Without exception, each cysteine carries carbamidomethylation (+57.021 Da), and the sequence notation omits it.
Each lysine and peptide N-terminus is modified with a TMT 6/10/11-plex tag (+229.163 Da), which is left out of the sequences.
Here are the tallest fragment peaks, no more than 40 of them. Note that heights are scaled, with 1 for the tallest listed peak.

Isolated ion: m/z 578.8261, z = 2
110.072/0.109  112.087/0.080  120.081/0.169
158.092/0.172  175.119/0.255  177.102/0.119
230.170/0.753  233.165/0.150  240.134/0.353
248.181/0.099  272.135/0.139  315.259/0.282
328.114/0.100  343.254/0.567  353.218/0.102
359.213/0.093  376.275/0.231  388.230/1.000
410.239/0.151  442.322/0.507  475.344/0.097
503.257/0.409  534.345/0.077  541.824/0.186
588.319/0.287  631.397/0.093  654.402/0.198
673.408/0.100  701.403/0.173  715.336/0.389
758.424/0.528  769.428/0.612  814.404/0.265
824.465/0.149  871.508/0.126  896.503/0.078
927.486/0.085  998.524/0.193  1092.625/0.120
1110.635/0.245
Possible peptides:
  IVPDDVGGR, very likely, 90%
Modifications: only the fixed ones | Chemical formula: C47[13C]4H86N13[15N]O16 | Bonds covered: 5 of 8 | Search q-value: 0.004 | Taxon: Staphylococcus aureus | Termini: one end was not made by the enzyme | Residues the ladder does not order: P3-D4, V6-G8
Peak labels:
R-NH3 immonium 112.087
y1-NH3 158.092
y1 175.119
intact tag 230.170
y3-NH3 272.135
a1 315.259
internal PDD 328.114
b1 343.254
y4 388.230
b2 442.322
y5 503.257
b4 654.402
y7 715.336
b5 769.428
y8 814.404

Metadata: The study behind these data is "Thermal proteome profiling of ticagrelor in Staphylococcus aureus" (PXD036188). Organism: Staphylococcus aureus. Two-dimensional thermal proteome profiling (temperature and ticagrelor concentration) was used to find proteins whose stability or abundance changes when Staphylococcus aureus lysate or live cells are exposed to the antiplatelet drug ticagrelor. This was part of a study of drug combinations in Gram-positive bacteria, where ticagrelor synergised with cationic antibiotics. The sample: tmt mix: ticagrelor doses and temperatures (2D thermal proteome profiling). The protease here was trypsin. Acquired on Q Exactive.